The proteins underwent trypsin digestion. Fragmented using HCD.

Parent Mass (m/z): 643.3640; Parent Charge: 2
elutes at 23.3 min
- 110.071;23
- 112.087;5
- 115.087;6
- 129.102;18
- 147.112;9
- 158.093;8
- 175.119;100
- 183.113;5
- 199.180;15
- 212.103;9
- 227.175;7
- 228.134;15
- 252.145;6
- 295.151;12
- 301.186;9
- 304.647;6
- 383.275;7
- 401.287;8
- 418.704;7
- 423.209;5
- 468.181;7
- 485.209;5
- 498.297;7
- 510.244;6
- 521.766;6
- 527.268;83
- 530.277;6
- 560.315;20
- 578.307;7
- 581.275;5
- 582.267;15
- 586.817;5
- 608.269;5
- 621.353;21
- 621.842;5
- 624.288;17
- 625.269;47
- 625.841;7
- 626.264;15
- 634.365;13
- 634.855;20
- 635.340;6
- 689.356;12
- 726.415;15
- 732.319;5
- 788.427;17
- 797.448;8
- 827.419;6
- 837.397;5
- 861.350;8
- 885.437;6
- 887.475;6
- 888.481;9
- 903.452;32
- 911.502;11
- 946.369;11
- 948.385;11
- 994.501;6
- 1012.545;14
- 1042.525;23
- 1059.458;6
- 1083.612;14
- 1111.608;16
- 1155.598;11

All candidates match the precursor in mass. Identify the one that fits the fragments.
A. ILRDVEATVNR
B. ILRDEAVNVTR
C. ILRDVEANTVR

C, ILRDVEANTVR. The counts of b and y ions that match are 13 for A, 11 for B and 15 for C.

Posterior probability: 99%
Interpreted peaks: 112.087 [imm R-NH3], 158.093 [y1-NH3], 175.119 [y1], 199.180 [a2], 227.175 [b2], 383.275 [b3], 498.297 [b4], 521.766 [y9-NH3^2], 530.277 [y9^2], 560.315 [y5], 578.307 [y10-NH3^2], 586.817 [y10^2], 634.365 [p-H2O^2], 634.855 [p-NH3^2], 689.356 [y6], 726.415 [b6], 788.427 [y7], 797.448 [b7], 885.437 [y8-H2O], 903.452 [y8], 911.502 [b8], 1012.545 [b9], 1042.525 [y9-NH3], 1083.612 [a10], 1111.608 [b10], 1155.598 [y10-NH3]